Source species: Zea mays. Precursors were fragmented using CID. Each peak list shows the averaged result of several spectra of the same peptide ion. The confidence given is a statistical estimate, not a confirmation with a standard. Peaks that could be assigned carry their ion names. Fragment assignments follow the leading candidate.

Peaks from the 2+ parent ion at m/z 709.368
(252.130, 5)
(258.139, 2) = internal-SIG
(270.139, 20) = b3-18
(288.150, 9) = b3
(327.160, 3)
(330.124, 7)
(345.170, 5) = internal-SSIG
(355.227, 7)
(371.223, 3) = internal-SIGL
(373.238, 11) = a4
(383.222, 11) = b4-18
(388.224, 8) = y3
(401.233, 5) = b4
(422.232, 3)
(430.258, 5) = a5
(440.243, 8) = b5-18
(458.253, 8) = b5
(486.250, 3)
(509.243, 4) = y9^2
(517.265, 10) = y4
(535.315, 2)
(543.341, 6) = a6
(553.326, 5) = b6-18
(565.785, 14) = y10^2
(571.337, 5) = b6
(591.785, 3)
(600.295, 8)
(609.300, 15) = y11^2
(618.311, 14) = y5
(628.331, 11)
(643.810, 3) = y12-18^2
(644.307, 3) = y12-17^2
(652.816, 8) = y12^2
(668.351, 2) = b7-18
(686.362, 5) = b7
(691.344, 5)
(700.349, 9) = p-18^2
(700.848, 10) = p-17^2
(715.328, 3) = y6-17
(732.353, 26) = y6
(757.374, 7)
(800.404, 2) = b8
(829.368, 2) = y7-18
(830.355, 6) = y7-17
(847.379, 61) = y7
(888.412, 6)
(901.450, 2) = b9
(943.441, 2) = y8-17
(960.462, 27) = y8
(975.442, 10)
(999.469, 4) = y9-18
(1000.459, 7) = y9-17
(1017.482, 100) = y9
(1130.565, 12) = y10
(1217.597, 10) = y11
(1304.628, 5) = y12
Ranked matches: {"LSSIGLDNTEVNR": "99%"}
Calculated monoisotopic mass: 1416.7209 Da; Bonds covered: 10 of 12; Stretches of unproven order: V11-R13